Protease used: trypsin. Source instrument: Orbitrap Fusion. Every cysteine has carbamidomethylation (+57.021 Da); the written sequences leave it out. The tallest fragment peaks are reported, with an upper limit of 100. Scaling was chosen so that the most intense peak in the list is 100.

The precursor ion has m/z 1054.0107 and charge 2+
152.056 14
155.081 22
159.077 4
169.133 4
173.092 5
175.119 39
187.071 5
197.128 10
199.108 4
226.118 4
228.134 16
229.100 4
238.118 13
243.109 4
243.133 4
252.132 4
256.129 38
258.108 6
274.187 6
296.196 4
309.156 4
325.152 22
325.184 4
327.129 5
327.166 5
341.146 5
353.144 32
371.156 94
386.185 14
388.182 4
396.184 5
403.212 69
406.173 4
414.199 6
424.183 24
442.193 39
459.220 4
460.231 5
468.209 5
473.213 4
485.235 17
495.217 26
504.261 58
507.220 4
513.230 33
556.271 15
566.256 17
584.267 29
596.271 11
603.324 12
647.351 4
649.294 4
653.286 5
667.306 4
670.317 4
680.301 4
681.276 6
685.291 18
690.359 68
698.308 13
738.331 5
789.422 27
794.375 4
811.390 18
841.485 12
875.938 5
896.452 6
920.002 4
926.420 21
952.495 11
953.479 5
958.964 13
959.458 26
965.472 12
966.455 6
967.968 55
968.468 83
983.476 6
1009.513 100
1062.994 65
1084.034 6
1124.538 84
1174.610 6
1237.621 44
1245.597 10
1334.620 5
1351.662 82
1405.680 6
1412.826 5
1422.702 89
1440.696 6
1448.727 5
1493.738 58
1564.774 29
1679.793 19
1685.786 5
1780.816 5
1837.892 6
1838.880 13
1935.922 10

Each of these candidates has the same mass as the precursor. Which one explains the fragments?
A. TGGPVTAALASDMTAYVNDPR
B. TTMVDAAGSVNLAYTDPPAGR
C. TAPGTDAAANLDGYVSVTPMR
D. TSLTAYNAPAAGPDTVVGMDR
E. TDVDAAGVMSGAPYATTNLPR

TAPGTDAAANLDGYVSVTPMR (C). How many b and y ions match? 2 for A, 1 for B, 19 for C, 2 for D and 2 for E.

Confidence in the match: 0.99
Identified fragments: 175.119 -> y1, 403.212 -> y3, 504.261 -> y4, 603.324 -> y5, 690.359 -> y6, 789.422 -> y7, 952.495 -> y8, 1009.513 -> y9, 1124.538 -> y10, 1237.621 -> y11, 1351.662 -> y12, 1422.702 -> y13, 1493.738 -> y14, 1564.774 -> y15, 1679.793 -> y16, 967.968 -> y19++, 173.092 -> b2, 327.166 -> b4, 983.476 -> b11, 386.185 -> y3-NH3, 1405.680 -> y13-NH3, 958.964 -> y19-H2O++, 959.458 -> y19-NH3++, 155.081 -> b2-H2O, 252.132 -> b3-H2O, 309.156 -> b4-H2O, 596.271 -> b7-H2O, 667.306 -> b8-H2O, 965.472 -> b11-H2O, 966.455 -> b11-NH3, 159.077 -> internal GT, 187.071 -> internal DA, 199.108 -> internal TP, 226.118 -> internal APG, 228.134 -> internal NL, 229.100 -> internal PM, 238.118 -> internal PGT-H2O, 256.129 -> internal PGT, 258.108 -> internal DAA, 371.156 -> internal PGTD, 414.199 -> internal ANLD, 442.193 -> internal PGTDA, 513.230 -> internal PGTDAA, 968.468 -> y19++ isotope